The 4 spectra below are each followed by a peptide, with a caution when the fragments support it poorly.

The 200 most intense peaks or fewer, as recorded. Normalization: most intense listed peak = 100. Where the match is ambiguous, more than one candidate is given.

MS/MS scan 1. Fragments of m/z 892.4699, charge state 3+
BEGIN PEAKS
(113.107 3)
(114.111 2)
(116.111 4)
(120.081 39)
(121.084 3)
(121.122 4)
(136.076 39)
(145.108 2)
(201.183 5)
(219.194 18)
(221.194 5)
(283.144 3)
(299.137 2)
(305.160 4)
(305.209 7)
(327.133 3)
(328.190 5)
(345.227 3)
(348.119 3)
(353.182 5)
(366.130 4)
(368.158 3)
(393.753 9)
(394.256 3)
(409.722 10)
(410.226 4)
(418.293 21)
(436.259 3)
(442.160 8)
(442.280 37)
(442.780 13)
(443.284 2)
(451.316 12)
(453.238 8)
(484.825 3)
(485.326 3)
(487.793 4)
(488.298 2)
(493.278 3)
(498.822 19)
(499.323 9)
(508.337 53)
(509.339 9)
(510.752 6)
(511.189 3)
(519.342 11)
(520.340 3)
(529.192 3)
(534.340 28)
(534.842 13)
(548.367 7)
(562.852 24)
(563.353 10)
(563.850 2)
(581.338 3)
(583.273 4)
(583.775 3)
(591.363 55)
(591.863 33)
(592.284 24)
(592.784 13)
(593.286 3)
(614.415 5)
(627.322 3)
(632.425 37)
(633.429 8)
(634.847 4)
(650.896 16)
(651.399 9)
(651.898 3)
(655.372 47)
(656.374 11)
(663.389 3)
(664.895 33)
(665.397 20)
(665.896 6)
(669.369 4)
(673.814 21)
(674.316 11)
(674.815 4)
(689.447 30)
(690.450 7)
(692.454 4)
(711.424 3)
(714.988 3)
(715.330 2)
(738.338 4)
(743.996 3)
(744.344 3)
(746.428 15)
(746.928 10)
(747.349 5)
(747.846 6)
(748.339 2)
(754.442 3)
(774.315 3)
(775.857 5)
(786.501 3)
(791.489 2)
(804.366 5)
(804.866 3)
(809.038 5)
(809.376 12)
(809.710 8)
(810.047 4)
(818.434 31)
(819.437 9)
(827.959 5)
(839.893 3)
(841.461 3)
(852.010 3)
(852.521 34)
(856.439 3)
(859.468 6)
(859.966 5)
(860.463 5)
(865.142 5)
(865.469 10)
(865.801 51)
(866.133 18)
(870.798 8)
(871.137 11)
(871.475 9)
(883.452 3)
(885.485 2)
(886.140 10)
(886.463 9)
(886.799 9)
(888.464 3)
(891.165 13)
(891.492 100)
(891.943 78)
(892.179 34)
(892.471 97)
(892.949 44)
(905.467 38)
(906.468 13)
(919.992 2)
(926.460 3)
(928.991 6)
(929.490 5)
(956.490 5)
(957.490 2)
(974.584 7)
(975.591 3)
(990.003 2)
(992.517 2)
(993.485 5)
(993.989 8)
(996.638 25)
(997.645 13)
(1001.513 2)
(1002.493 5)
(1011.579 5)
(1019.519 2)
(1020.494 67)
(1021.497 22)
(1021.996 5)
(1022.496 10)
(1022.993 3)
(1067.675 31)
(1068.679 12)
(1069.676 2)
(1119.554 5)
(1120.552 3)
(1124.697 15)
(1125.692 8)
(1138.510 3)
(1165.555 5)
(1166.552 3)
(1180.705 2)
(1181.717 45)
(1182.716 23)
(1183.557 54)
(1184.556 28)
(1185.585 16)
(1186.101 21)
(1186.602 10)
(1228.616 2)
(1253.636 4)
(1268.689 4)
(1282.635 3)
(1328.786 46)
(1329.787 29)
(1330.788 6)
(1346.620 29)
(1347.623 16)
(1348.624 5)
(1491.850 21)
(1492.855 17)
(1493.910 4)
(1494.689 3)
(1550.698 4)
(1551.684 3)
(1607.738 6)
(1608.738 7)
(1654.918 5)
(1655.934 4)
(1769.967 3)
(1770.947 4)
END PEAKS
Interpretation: (+304.21)-LTIGPPLAGGFYYDSYM(+15.99)GK(+304.21) at M+1, high, 99%
Backbone bonds with an ion: 17 of 18; Protein match: Threonyl-tRNA synthetase (PTTT1_LOCUS45067, A0A8J9SUX9); Location: 54-72; Organism: Phaeodactylum tricornutum; Neutral mass: 2674.388 Da (M+1 peak)
Peak labels:
  113.107 reporter
  114.111 reporter
  116.111 reporter
  121.122 reporter
  136.076 Y immonium
  299.137 YY-CO internal
  327.133 YY internal
  328.190 y3 2+
  348.119 YDS-H2O internal
  366.130 YDS internal
  368.158 GFY internal
  409.722 y4 2+
  410.226 y4 2+ M+1
  418.293 b1
  442.160 YYD internal
  451.316 y1
  453.238 y5 2+
  493.278 PPLAGG internal
  508.337 y2
  509.339 y2 M+1
  510.752 y6 2+
  519.342 b2
  529.192 YYDS internal
  583.273 y7-H2O 2+
  583.775 y7-H2O 2+ M+1
  592.284 y7 2+
  592.784 y7 2+ M+1
  593.286 y7 2+ M+2
  614.415 b3-H2O
  632.425 b3
  633.429 b3 M+1
  655.372 y3
  656.374 y3 M+1
  673.814 y8 2+
  674.316 y8 2+ M+1
  674.815 y8 2+ M+2
  689.447 b4
  690.450 b4 M+1
  738.338 y9-H2O 2+
  747.349 y9 2+
  747.846 y9 2+ M+1
  754.442 y4-CH4SO
  775.857 y10 2+
  786.501 b5
  804.366 y11 2+
  804.866 y11 2+ M+1
  818.434 y4
  819.437 y4 M+1
  839.893 y12 2+
  886.140 p-H2O 3+
  886.463 p-NH3 3+
  886.799 p-NH3 3+ M+1
  905.467 y5
  906.468 y5 M+1
  993.485 y15 2+
  993.989 y15 2+ M+1
  996.638 b7
  997.645 b7 M+1
  1002.493 y6-H2O
  1020.494 y6
  1021.497 y6 M+1
  1022.496 y6 M+2
  1067.675 b8
  1068.679 b8 M+1
  1069.676 b8 M+2
  1119.554 y7-CH4SO
  1120.552 y7-CH4SO M+1
  1124.697 b9
  1125.692 b9 M+1
  1165.555 y7-H2O
  1166.552 y7-H2O M+1
  1181.717 b10
  1182.716 b10 M+1
  1183.557 y7
  1184.556 y7 M+1
  1328.786 b11
  1329.787 b11 M+1
  1330.788 b11 M+2
  1346.620 y8
  1347.623 y8 M+1
  1348.624 y8 M+2
  1491.850 b12
  1492.855 b12 M+1
  1550.698 y10
  1607.738 y11
  1608.738 y11 M+1
  1654.918 b13
  1655.934 b13 M+1

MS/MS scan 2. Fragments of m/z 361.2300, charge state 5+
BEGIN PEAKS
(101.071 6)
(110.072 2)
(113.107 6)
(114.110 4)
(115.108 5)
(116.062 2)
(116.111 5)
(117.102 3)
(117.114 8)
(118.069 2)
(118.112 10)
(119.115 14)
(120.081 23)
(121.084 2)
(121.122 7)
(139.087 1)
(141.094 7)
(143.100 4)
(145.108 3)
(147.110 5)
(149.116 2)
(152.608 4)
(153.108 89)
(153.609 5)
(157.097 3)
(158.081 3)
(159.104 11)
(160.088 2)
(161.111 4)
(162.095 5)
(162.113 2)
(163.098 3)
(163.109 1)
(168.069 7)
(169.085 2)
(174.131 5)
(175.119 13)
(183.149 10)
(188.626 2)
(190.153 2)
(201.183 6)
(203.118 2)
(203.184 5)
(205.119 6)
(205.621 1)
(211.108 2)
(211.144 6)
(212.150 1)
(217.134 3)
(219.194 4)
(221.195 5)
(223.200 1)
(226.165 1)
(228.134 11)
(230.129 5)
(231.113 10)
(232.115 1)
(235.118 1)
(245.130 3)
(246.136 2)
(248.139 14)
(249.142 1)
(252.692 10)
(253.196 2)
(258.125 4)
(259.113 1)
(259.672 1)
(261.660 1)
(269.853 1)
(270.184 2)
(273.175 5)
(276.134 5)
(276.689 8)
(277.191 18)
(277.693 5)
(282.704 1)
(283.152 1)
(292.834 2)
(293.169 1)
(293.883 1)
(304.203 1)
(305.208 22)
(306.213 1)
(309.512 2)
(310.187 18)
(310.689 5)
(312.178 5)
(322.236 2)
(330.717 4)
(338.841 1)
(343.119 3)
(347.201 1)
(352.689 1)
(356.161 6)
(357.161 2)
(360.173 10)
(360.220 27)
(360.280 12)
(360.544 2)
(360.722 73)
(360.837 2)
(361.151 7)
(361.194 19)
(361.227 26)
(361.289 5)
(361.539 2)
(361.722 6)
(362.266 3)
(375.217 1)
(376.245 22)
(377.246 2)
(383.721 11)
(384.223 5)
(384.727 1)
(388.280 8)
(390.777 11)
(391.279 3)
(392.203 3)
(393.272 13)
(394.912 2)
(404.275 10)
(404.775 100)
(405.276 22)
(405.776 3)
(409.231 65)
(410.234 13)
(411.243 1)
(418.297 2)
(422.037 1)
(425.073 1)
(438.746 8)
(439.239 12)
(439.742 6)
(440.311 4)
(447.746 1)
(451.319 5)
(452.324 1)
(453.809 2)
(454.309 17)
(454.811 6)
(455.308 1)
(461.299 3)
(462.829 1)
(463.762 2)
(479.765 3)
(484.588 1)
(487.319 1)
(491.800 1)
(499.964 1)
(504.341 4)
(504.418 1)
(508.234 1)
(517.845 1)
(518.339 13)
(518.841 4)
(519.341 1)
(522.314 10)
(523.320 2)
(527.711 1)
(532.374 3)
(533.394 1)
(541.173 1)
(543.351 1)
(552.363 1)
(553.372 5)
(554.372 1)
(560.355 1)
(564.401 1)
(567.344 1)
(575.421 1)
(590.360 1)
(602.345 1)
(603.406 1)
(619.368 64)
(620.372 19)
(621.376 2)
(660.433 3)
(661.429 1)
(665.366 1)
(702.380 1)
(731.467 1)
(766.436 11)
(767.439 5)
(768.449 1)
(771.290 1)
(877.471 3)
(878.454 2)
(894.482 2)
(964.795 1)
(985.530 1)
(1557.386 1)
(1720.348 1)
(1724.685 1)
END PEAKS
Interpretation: (+304.21)-AK(+304.21)VQFPLPHR at M+1, high, 99%
Backbone bonds with an ion: 9 of 9; Protein match: 60S ribosomal protein L18a (PTTT1_LOCUS14136, A0A8J9T2G5); Location: 148-157; Organism: Phaeodactylum tricornutum; Neutral mass: 1801.114 Da (M+1 peak)
Peak labels:
  101.071 Q immonium
  110.072 H immonium
  113.107 reporter
  114.110 reporter
  115.108 reporter
  116.111 reporter
  117.102 reporter
  117.114 reporter
  118.112 reporter
  119.115 reporter
  121.122 reporter
  175.119 y1
  183.149 PL-CO internal
  205.119 y3 2+
  205.621 y3 2+ M+1
  211.144 PL internal
  212.150 PL internal M+1
  217.134 FP-CO internal
  228.134 VQ internal
  235.118 PH internal
  245.130 FP internal
  248.139 QF-CO internal
  249.142 QF-CO internal M+1
  261.660 y4 2+
  276.134 QF internal
  310.187 y5 2+
  310.689 y5 2+ M+1
  312.178 y2
  376.245 b1
  377.246 b1 M+1
  383.721 y6 2+
  384.223 y6 2+ M+1
  384.727 y6 2+ M+2
  392.203 y3-NH3
  404.775 b2 2+
  405.276 b2 2+ M+1
  405.776 b2 2+ M+2
  409.231 y3
  410.234 y3 M+1
  439.239 y7-NH3 2+
  439.742 y7-NH3 2+ M+1
  447.746 y7 2+
  454.309 b3 2+
  454.811 b3 2+ M+1
  518.339 b4 2+
  518.841 b4 2+ M+1
  519.341 b4 2+ M+2
  522.314 y4
  523.320 y4 M+1
  532.374 K(+304.21)V internal
  602.345 y5-NH3
  619.368 y5
  620.372 y5 M+1
  621.376 y5 M+2
  660.433 K(+304.21)VQ internal
  766.436 y6
  767.439 y6 M+1
  768.449 y6 M+2
  877.471 y7-NH3
  894.482 y7

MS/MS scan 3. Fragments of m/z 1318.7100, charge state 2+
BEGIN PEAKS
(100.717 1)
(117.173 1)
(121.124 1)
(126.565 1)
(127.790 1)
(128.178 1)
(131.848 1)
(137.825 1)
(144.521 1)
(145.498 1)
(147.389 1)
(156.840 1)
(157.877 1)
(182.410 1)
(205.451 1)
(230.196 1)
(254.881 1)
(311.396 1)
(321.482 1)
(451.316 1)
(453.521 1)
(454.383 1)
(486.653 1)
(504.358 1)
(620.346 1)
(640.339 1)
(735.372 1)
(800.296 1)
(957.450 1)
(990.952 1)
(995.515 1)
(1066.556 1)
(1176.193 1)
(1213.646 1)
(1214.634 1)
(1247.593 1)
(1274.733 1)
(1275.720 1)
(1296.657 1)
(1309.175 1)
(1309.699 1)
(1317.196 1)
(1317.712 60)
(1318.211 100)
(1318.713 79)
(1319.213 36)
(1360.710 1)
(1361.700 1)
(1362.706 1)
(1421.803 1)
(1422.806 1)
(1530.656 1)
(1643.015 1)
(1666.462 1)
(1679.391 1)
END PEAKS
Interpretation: (+304.21)-SIDDFLAFFPAAEVEQVK(+304.21) at M+2, medium, 70%
Neutral mass: 2635.405 Da (M+2 peak)
Peak labels:
  451.316 y1
  620.346 b3
  735.372 b4
  995.515 b6
  1066.556 b7
  1213.646 b8
  1274.733 y9
  1317.712 p 2+
  1318.211 p 2+ M+1
  1318.713 p 2+ M+2
  1319.213 p 2+ M+3
  1360.710 b9
  1421.803 y10
  1422.806 y10 M+1

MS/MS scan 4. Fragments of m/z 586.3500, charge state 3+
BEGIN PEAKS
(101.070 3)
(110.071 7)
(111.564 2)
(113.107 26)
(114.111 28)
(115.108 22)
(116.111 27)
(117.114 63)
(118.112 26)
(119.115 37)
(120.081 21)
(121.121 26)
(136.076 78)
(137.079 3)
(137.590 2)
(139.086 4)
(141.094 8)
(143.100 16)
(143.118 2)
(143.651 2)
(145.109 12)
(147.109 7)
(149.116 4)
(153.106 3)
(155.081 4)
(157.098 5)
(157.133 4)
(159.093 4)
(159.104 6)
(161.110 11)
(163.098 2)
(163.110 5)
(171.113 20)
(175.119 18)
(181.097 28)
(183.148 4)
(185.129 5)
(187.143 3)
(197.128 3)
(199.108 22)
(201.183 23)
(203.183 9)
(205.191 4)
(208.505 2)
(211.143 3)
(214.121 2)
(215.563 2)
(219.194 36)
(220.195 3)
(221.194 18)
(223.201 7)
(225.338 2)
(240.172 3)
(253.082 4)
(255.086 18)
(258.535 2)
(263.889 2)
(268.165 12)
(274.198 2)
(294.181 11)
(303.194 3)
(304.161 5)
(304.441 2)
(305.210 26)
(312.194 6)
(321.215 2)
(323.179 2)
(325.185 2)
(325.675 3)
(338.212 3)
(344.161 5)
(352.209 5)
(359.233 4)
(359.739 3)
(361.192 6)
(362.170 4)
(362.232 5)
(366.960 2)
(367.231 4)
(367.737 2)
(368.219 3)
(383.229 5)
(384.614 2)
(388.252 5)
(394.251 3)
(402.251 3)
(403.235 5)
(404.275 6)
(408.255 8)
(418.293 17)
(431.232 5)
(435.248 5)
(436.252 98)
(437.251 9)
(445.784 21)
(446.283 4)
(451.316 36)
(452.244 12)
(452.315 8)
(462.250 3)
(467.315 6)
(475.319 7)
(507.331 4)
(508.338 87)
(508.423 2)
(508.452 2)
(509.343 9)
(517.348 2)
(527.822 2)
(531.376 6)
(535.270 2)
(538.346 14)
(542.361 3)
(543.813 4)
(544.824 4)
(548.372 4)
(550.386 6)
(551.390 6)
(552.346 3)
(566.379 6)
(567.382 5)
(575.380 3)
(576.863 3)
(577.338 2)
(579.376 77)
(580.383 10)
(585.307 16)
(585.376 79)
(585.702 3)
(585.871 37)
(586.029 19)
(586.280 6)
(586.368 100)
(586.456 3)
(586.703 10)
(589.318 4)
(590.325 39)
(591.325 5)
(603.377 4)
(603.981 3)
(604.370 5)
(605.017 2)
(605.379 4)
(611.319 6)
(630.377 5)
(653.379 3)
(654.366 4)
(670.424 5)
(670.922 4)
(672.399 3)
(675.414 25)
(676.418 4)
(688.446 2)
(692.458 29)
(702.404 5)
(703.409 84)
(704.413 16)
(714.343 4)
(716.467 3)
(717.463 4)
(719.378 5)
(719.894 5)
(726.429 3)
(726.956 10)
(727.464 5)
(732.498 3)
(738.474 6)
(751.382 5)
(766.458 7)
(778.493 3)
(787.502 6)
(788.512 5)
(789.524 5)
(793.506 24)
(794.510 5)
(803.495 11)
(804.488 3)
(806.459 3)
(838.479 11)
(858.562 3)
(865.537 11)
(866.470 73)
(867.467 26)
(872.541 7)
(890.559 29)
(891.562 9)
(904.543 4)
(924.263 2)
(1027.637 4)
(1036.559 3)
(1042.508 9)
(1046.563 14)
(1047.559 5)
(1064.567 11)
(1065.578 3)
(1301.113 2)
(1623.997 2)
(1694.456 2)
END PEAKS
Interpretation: (+304.21)-MPGLYPTLAGK(+304.21) at M+1, high, 99%
Backbone bonds with an ion: 9 of 10; Protein match: Photosystem II extrinsic protein U, chloroplastic (psbU, Q84XB6); Location: 84-94; Organism: Phaeodactylum tricornutum; Neutral mass: 1756.028 Da (M+1 peak)
Peak labels:
  113.107 reporter
  114.111 reporter
  115.108 reporter
  116.111 reporter
  117.114 reporter
  118.112 reporter
  119.115 reporter
  121.121 reporter
  136.076 Y immonium
  137.079 Y immonium M+1
  143.118 GL-CO internal
  155.081 PG internal
  157.133 LA-CO internal
  171.113 GL internal
  181.097 PT-H2O internal
  185.129 LA internal
  199.108 PT internal
  268.165 PGL internal
  305.210 intact tag
  344.161 YPT-H2O internal
  362.170 YPT internal
  383.229 PTLA internal
  388.252 y5-H2O 2+
  408.255 a1
  436.252 b1
  437.251 b1 M+1
  445.784 y6 2+
  446.283 y6 2+ M+1
  451.316 y1
  452.315 y1 M+1
  508.338 y2
  509.343 y2 M+1
  579.376 y3
  580.383 y3 M+1
  590.325 b3
  591.325 b3 M+1
  675.414 a4
  676.418 a4 M+1
  692.458 y4
  703.409 b4
  704.413 b4 M+1
  793.506 y5
  794.510 y5 M+1
  838.479 a5
  866.470 b5
  867.467 b5 M+1
  872.541 y6-H2O
  890.559 y6
  891.562 y6 M+1
  1046.563 b7-H2O
  1047.559 b7-H2O M+1
  1064.567 b7
  1065.578 b7 M+1

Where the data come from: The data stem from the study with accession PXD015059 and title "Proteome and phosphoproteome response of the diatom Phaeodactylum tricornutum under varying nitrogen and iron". Organism of origin: Phaeodactylum tricornutum. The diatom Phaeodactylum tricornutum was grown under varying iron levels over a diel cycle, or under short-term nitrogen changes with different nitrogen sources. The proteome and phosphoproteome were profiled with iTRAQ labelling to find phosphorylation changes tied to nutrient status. The digest was prepared with trypsin. MS instrument: LTQ Orbitrap Velos.